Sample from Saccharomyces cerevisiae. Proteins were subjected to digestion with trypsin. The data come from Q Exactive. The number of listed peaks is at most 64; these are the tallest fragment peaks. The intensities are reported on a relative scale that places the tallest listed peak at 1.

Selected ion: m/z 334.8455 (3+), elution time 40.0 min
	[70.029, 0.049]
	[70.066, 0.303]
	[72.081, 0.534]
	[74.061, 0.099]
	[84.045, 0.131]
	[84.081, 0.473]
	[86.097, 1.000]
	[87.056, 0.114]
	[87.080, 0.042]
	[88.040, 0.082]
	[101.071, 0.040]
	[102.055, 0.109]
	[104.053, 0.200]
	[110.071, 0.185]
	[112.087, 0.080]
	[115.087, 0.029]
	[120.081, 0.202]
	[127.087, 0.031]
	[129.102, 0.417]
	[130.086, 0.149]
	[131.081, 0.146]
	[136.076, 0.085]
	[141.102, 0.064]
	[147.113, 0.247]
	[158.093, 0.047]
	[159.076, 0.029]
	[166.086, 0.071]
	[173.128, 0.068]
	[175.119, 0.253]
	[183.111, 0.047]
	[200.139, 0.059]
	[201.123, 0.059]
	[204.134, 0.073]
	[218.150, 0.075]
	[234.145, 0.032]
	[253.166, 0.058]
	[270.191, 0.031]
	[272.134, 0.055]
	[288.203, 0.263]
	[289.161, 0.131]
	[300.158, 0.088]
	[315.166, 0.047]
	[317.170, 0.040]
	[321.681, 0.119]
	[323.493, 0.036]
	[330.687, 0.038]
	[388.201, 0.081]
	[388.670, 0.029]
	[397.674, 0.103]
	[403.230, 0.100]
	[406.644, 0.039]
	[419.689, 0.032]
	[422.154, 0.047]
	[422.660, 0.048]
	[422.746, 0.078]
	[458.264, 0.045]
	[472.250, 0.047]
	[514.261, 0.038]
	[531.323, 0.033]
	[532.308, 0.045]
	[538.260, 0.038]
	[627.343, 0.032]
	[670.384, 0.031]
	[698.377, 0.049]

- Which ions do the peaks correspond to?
  y_1 +R at 175.119 | y_2 +L at 288.203 | y_3 +D at 403.230 | y_4 +K at 531.323 | y_5 2+ +E at 330.687 | y_6 2+ +D at 388.201 | y_1-NH3 at 158.093 | y_2-H2O at 270.191 | y_5-H2O 2+ at 321.681 | a_1 at 87.056 | a_2 at 200.139 | a_3 at 315.166 | E-H2O immonium at 84.045 | K-NH3 immonium at 84.081 | L/I immonium at 86.097 | D immonium at 88.040 | E immonium at 102.055 | R-NH3 immonium at 112.087

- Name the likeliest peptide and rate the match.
  NLDEKDLR
How sure: 99%

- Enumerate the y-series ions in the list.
  y1, y2, y3, y4, y5 and y6.

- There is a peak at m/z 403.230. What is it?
  The peak at m/z 403.230 belongs to y_3, i.e. the last 3 residues (DLR), charge 1+.